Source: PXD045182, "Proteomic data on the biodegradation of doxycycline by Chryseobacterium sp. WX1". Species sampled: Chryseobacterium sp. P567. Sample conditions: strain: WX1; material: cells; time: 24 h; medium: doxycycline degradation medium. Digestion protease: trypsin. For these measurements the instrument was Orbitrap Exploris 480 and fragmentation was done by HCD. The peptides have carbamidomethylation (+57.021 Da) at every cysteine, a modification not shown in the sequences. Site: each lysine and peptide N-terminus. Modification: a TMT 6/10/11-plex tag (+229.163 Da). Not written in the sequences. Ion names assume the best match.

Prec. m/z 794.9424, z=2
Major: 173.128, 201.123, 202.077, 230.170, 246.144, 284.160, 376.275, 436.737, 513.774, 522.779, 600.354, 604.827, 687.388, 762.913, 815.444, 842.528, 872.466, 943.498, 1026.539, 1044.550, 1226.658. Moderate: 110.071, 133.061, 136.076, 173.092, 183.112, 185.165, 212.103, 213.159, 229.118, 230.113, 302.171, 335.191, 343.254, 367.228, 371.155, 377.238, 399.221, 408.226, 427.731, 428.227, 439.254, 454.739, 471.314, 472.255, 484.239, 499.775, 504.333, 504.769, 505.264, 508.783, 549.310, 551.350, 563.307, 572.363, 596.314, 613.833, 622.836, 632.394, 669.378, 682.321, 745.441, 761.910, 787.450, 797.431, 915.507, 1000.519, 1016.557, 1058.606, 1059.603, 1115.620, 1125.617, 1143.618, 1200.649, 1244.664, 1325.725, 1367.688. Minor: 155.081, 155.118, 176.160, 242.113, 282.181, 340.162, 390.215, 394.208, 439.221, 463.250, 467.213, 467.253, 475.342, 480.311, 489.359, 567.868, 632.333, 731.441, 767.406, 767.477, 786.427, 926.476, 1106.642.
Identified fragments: y1 +N (133.061) | y2 +I (246.144) | b1 +L (343.254) | b2 +Q (471.314) | b3 +E (600.354) | b4 +S (687.388) | b5 +Q (815.444) | b6 +G (872.466) | b7 +A (943.498) | b8 +T (1044.550) | b9 +V (1143.618) | b10 +T (1244.664) | y2-NH3 (229.118) | b4-H2O (669.378) | b5-H2O (797.431) | b7-NH3 (926.476) | b8-H2O (1026.539) | b9-H2O (1125.617) | b10-H2O (1226.658) | b11-H2O (1325.725) | a3 (572.363) | a5 (787.450) | a7 (915.507) | a8 (1016.557) | a9 (1115.620) | prec-NH3^2 (786.427) | int GAT-H2O (212.103) | int GAT (230.113) | int TVT-H2O (284.160) | int TVT (302.171) | intact tag (230.170)
Likeliest peptide: LQESQGATVTVIN [near certain]
Calculated mass: 1587.8671 Da
Mass error: +2.0 ppm
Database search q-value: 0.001
Order not fixed by the main ion series: none